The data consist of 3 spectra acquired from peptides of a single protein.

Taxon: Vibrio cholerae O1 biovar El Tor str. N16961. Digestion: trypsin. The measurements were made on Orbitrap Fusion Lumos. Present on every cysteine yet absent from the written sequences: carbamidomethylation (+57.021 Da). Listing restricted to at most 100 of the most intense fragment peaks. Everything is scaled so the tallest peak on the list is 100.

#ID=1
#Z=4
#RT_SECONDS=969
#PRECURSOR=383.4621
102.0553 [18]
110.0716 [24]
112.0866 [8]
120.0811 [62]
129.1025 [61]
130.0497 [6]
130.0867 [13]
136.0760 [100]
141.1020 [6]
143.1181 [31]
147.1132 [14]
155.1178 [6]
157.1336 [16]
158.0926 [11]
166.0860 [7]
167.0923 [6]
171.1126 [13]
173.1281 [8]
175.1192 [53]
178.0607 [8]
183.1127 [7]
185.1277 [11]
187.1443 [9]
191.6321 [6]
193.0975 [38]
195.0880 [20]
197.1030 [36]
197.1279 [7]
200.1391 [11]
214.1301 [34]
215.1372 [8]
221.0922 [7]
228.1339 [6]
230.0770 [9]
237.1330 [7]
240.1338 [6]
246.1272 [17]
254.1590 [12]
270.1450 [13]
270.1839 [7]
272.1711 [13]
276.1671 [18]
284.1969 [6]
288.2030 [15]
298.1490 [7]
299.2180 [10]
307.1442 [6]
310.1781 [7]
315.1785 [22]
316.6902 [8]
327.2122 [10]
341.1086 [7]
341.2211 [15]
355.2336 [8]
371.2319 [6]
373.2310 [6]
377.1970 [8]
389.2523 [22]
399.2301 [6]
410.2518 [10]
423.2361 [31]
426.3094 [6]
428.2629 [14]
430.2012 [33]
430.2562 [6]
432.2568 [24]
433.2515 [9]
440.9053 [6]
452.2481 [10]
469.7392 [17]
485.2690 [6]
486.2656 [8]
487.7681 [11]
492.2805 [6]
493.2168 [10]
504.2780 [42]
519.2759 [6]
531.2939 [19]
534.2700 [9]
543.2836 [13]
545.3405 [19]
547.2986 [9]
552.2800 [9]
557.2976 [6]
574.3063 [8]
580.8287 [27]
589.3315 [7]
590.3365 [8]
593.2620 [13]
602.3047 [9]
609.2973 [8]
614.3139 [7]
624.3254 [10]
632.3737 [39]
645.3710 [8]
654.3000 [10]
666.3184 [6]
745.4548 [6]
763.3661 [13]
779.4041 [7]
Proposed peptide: GRLTEDNIKDTLR (99%)
Ion assignments: 102.0553 immonium E, 112.0866 immonium R-17, 158.0926 y1-17, 175.1192 y1, 197.1030 b2-17, 214.1301 b2, 288.2030 y2, 299.2180 a3, 316.6902 y5^2+, 327.2122 b3, 373.2310 y6^2+, 389.2523 y3, 410.2518 b4-18, 428.2629 b4, 430.2562 y7^2+, 486.2656 y4-18, 487.7681 y8^2+, 504.2780 y4, 543.2836 y9-18^2+, 552.2800 y9^2+, 557.2976 b5, 632.3737 y5, 745.4548 y6

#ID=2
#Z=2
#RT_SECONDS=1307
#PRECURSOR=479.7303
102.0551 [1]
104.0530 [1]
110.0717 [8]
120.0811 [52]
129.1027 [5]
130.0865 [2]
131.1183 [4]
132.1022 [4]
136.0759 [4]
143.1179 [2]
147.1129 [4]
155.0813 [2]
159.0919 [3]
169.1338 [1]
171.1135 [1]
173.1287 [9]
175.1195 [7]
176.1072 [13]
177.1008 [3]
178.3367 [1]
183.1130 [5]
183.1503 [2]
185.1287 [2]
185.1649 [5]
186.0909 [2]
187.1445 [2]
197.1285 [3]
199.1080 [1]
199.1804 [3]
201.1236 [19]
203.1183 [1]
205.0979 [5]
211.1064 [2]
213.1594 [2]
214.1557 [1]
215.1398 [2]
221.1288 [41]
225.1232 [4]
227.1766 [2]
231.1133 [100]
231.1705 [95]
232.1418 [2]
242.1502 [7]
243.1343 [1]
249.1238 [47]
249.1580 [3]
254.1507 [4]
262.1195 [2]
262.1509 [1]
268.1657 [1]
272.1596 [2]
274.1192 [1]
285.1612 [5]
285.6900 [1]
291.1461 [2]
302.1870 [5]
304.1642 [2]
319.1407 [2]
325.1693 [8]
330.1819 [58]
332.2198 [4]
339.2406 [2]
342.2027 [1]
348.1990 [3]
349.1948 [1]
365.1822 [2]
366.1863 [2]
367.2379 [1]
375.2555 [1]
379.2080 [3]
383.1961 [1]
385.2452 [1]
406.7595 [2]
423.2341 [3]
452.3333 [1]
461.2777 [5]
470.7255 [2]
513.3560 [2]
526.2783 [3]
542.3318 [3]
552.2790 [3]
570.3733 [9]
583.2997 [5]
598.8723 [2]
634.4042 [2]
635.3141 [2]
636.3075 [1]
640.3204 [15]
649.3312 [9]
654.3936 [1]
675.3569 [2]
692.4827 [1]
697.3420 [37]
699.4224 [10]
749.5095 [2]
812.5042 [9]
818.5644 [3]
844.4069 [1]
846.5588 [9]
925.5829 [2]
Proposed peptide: GGFGGGFFGR (99%)
Ion assignments: 120.0811 immonium F, 175.1195 y1, 232.1418 y2, 262.1195 b3, 291.1461 a4, 319.1407 b4, 379.2080 y3, 470.7255 p-18^2+, 526.2783 y4, 583.2997 y5, 640.3204 y6, 697.3420 y7, 844.4069 y8

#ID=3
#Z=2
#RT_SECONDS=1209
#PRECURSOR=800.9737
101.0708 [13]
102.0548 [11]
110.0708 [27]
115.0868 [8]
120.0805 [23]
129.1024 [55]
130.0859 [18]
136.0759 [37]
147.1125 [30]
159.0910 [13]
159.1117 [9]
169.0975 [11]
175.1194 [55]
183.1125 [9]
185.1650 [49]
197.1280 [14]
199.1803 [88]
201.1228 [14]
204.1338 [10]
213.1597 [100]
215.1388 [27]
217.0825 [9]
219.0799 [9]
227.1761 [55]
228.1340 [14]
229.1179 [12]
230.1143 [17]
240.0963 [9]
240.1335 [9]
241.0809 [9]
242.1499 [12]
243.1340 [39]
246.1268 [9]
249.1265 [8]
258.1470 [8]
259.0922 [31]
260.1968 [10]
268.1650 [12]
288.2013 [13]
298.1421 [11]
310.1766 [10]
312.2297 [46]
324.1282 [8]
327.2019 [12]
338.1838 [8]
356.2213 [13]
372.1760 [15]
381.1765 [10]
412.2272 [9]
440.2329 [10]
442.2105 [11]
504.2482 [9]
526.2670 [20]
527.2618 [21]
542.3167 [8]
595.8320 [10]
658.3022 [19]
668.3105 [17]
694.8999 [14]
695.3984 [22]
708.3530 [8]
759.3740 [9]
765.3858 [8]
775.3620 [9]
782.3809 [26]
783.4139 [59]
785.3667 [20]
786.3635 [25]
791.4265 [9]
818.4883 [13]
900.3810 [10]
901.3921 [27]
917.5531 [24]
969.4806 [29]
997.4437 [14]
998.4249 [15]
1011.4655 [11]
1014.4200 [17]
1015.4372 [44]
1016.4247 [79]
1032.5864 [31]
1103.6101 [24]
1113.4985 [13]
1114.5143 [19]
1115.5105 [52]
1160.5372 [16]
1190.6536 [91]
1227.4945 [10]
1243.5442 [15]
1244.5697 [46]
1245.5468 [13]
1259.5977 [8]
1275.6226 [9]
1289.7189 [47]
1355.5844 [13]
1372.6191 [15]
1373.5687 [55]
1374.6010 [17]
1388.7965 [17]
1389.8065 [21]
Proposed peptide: VLVVSADVYRPAAIK (99%)
Ion assignments: 129.1024 y1-18, 130.0859 y1-17, 136.0759 immonium Y, 147.1125 y1, 185.1650 a2, 213.1597 b2, 240.1335 int PAA, 258.1470 int VSA, 260.1968 y2, 312.2297 b3, 595.8320 y11^2+, 694.8999 y13^2+, 695.3984 y13^2+ iso1, 818.4883 y7, 917.5531 y8, 1032.5864 y9, 1103.6101 y10, 1190.6536 y11, 1289.7189 y12, 1388.7965 y13, 1389.8065 y13 iso1

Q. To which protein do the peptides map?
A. Signal recognition particle protein (ffh, Q9KUG1).

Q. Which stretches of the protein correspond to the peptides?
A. GRLTEDNIKDTLR (20-32), VLVVSADVYRPAAIK (132-146), GGFGGGFFGR (452-461).

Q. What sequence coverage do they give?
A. A total of 38 of 461 residues (8%).